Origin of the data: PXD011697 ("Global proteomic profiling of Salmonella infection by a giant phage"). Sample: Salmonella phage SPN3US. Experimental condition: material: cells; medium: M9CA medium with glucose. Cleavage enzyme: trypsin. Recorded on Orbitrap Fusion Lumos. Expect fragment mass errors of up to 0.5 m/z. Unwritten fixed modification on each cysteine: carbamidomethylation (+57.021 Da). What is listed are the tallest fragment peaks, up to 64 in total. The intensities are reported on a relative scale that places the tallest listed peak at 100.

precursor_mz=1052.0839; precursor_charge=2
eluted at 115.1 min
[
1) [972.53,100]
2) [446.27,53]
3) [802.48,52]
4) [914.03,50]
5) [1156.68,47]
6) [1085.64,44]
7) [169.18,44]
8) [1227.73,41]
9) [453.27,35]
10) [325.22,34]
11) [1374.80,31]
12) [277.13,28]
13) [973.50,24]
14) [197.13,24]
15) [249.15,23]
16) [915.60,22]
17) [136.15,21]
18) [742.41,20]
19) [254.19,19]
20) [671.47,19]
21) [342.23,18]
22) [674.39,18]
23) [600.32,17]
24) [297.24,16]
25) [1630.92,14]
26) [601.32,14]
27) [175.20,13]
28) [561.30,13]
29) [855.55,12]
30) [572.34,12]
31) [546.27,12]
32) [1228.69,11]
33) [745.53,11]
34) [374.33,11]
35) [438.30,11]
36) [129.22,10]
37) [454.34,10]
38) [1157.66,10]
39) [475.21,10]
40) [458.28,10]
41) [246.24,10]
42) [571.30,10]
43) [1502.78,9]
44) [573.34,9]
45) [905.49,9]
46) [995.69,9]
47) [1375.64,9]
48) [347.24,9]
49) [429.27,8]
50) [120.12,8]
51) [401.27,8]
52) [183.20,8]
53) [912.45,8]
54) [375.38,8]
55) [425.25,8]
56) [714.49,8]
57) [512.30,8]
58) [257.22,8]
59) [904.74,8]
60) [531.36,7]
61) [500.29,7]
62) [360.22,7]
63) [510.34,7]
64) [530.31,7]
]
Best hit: LYPVGAQFAALGLGAIDSLAR (prob. 0.99)
Formula: C97H155N25O27
Calculated monoisotopic mass: 2102.1524 Da
Taxon: Salmonella phage
Neutral mass: 2102.153 Da
Peak identities: y10 = 972.53; y4 = 446.27; y8 = 802.48; y19^2 = 914.03; y12 = 1156.68; y11 = 1085.64; y13 = 1227.73; y14 = 1374.80; b2 = 277.13; y10 13C = 973.50; a2 = 249.15; y9 = 915.60; Y immonium = 136.15; y3-NH3 = 342.23; y6 = 674.39; y17 = 1630.92; b6 = 601.32; y1 = 175.20; y5 = 561.30; y13 13C = 1228.69; y7 = 745.53; b3 = 374.33; y12 13C = 1157.66; y2 = 246.24; y15 = 1502.78; y20^2 = 995.69; y14 13C = 1375.64; y4-NH3 = 429.27; F immonium = 120.12; b5-H2O = 512.30; b5 = 530.31